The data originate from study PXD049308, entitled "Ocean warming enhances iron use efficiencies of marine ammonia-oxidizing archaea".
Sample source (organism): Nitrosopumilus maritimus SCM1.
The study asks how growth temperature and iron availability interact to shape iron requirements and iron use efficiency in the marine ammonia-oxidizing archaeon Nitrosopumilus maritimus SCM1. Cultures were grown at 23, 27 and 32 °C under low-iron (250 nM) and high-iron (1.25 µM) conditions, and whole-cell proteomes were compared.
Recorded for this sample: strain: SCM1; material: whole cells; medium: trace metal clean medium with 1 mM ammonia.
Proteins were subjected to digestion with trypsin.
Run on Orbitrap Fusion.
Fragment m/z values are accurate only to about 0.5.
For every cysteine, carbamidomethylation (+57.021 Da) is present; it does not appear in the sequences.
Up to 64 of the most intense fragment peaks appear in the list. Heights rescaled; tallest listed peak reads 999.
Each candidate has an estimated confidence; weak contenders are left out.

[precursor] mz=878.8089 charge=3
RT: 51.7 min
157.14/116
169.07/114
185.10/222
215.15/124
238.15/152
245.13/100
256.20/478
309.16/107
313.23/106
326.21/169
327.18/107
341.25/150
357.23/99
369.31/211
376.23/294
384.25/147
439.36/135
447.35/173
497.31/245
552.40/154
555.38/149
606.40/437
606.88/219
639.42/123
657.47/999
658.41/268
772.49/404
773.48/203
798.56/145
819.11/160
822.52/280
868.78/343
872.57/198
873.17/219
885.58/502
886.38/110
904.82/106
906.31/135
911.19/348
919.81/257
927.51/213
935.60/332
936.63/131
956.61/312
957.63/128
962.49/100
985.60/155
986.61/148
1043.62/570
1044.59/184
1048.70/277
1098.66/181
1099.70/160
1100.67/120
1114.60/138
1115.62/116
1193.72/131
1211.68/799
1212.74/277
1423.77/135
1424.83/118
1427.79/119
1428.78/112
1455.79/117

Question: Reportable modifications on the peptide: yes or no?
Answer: None to report.

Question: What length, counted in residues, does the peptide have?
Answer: It contains 25 residues.

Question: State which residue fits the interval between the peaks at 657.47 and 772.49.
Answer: The gap equals 115.02 and corresponds to aspartate (D), which has a residue mass of 115.03.

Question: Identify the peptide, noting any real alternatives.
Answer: ALAIQPEVLLMDEPASALDPIATQK (confident)

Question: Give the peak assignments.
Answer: 376.23: y3 | 447.35: y4 | 657.47: y6 | 772.49: y7 | 885.58: y8 | 956.61: y9 | 1043.62: y10 | 1114.60: y11 | 1211.68: y12 | 606.40: y12 2+ | 1455.79: y14 | 185.10: b2 | 256.20: b3 | 369.31: b4 | 497.31: b5 | 822.52: b8 | 935.60: b9 | 1048.70: b10 | 1423.77: b13 | 1193.72: y12-H2O | 238.15: b3-H2O | 157.14: a2 | 873.17: precursor-H2O 3+ | 658.41: y6 iso1 | 773.48: y7 iso1 | 936.63: b9 iso1 | 957.63: y9 iso1 | 1044.59: y10 iso1 | 1115.62: y11 iso1 | 1212.74: y12 iso1 | 1424.83: b13 iso1

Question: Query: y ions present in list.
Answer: y3, y4, y6, y7, y8, y9, y10, y11, y12 and y14.